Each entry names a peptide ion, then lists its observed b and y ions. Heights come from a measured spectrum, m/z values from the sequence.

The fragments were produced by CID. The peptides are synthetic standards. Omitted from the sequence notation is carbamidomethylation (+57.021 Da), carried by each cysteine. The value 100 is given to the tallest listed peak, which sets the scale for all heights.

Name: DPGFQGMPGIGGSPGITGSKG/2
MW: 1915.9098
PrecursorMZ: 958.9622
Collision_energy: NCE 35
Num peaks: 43
270.108 1 b3
291.166 1 y3
348.188 2 y4
417.177 3 b4
449.235 5 y5
459.238 1 y11^2+
544.291 1 y13^2+
545.235 5 b5
562.320 1 y6
592.817 1 y14^2+
602.257 3 b6
619.341 2 y7
658.337 1 y15^2+
716.394 25 y8
733.297 62 b7
750.877 3 y17^2+
803.426 3 y9
824.412 2 y18^2+
830.350 2 b8
852.922 4 y19^2+
860.447 5 y10
887.372 1 b9
901.449 10 y20^2+
917.469 28 y11
921.446 1 b20^2+
1000.456 17 b10
1030.553 2 y12
1057.477 3 b11
1087.574 3 y13
1114.499 2 b12
1184.627 100 y14
1201.531 12 b13
1298.583 1 b14
1315.667 4 y15
1355.605 1 b15
1372.689 15 y16
1468.689 6 b16
1500.748 5 y17
1569.737 2 b17
1626.758 1 b18
1647.816 1 y18
1704.837 1 y19
1713.790 1 b19

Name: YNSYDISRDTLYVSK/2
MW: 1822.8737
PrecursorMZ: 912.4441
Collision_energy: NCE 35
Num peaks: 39
278.114 6 b2
333.213 18 y3
365.146 5 b3
413.221 1 y7^2+
491.272 1 y8^2+
496.277 29 y4
500.230 2 b8^2+
528.209 1 b4
557.744 1 b9^2+
591.330 17 y10^2+
608.267 10 b10^2+
609.361 8 y5
643.236 12 b5
648.843 8 y11^2+
664.810 10 b11^2+
710.408 45 y6
730.375 9 y12^2+
746.341 11 b12^2+
756.320 3 b6
773.891 34 y13^2+
795.875 4 b13^2+
825.435 10 y7
830.912 11 y14^2+
839.391 4 b14^2+
843.352 1 b7
981.536 7 y8
999.453 12 b8
1068.568 25 y9
1114.480 62 b9
1181.652 47 y10
1215.528 20 b10
1296.679 14 y11
1328.612 71 b11
1459.743 4 y12
1491.675 70 b12
1546.775 7 y13
1590.743 100 b13
1660.818 5 y14
1677.776 19 b14

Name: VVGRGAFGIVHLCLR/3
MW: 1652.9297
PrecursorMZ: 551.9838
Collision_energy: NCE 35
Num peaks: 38
175.119 6 y1
199.144 8 b2
206.637 1 b4^2+
224.620 1 y3^2+
235.148 3 b5^2+
256.166 1 b3
281.163 2 y4^2+
288.203 5 y2
344.200 2 b7^2+
349.692 68 y5^2+
399.226 16 y6^2+
412.267 5 b4
429.253 12 b9^2+
448.234 42 y3
455.768 6 y7^2+
469.288 3 b5
478.787 9 b10^2+
484.279 7 y8^2+
540.325 36 b6
547.317 1 b11^2+
561.318 80 y4
593.332 5 y10^2+
603.859 14 b12^2+
621.842 9 y11^2+
683.874 6 b13^2+
687.394 8 b7
698.377 100 y5
728.404 42 y13^2+
740.416 10 b14^2+
744.415 26 b8
777.938 7 y14^2+
797.445 23 y6
857.499 56 b9
910.529 1 y7
956.568 59 b10
967.551 1 y8
1114.619 1 y9
1206.711 1 b12

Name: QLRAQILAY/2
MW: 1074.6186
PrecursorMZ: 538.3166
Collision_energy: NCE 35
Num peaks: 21
182.081 10 y1
235.148 1 b4^2+
242.150 1 b2
253.118 18 y2
299.177 1 b5^2+
355.719 4 b6^2+
366.202 5 y3
398.251 6 b3
412.261 21 b7^2+
417.745 1 y7^2+
447.780 100 b8^2+
469.288 2 b4
479.286 2 y4
597.347 3 b5
607.345 1 y5
678.382 1 y6
710.431 14 b6
823.515 30 b7
834.483 1 y7
894.552 13 b8
947.567 1 y8